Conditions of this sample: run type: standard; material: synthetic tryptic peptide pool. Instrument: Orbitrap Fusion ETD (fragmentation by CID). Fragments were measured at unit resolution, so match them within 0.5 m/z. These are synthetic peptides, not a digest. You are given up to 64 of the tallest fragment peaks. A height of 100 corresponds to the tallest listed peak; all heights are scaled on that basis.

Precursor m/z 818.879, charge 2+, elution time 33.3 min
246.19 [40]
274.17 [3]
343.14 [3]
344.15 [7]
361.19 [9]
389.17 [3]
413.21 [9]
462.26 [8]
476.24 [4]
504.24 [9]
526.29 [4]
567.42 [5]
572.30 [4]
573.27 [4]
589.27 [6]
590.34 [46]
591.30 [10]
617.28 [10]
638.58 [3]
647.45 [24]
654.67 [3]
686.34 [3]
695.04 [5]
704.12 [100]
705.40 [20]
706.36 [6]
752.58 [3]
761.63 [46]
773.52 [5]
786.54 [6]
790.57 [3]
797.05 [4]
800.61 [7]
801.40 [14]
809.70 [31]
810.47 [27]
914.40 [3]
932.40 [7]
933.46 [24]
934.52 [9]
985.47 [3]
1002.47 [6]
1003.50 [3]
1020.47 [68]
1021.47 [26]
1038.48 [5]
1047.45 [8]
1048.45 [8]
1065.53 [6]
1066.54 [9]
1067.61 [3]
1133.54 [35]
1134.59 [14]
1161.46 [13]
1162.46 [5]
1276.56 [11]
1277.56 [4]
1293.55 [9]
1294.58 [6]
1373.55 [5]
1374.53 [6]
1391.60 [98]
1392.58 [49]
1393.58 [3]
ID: DDLC(+57.02)LSDLDKTDAR
Chance of being right: 99%
Also possible: none close
Formula: C65H109N19O28S
Monoisotopic mass: 1635.7410 Da
Matched intensity: 84%
Bond coverage: 10 of 13
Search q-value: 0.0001
Neutral mass: 1635.743 Da
Order not shown by the fragments: D2-L3, D7-L8, A13-R14
Annotated peaks:
ion	m/z
y12++ or b6	704.12
b12	1391.60
y9	1020.47
b12 13C	1392.58
y13++	761.63
y5	590.34
y2	246.19
y10	1133.54
p-H2O++	809.70
y9 13C	1021.47
y8	933.46
y11++	647.45
y6	705.40
y10 13C	1134.59
y7-NH3 or b7-H2O	801.40
b11	1276.56
b5	617.28
y5 13C	591.30
y11	1293.55
y8 13C	934.52
b4	504.24
y3	361.19
y4	462.26
b9	1047.45
b8	932.40
y6 13C	706.36
y9-H2O	1002.47
b12-NH3	1374.53
a5	589.27
y11 13C	1294.58
y10++	567.42
b12-H2O	1373.55
b11 13C	1277.56
y5-NH3	573.27
y5-H2O	572.30
a4	476.24
b8-H2O	914.40
b6-H2O	686.34
y3-H2O	343.14